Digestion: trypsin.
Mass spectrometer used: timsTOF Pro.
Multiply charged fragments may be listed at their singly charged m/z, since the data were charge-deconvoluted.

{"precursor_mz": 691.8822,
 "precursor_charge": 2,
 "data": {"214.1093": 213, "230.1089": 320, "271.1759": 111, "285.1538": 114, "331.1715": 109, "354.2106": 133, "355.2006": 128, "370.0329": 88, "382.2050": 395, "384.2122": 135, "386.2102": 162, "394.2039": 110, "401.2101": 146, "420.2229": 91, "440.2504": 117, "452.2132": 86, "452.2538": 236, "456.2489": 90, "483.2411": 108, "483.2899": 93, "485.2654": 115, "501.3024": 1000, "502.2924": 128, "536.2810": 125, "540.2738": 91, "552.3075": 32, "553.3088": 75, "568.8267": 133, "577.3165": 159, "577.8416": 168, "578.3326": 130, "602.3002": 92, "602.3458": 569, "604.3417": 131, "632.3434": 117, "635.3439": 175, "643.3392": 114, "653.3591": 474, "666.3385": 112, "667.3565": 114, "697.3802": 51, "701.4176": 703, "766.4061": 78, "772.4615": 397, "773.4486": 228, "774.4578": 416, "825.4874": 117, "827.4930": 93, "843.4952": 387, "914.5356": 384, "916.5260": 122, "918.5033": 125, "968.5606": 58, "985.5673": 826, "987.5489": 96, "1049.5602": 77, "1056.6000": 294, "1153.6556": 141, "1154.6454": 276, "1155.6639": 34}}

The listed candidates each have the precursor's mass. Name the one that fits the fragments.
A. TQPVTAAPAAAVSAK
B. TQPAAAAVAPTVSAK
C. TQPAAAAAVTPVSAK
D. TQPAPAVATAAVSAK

C - TQPAAAAAVTPVSAK.

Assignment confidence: very high
Peak labels: y5 = 501.30; y11 = 985.57; y7 = 701.42; y6 = 602.35; y8 = 772.46; int(PAAAA) = 382.21; y9 = 843.50; y10 = 914.54; y12 = 1056.60; y13 = 1153.66; y13-NH3++ = 568.83; y9-H2O = 825.49; int(AAAA) = 285.15; y5-H2O = 483.29; b6 = 540.27; b5-NH3 = 452.21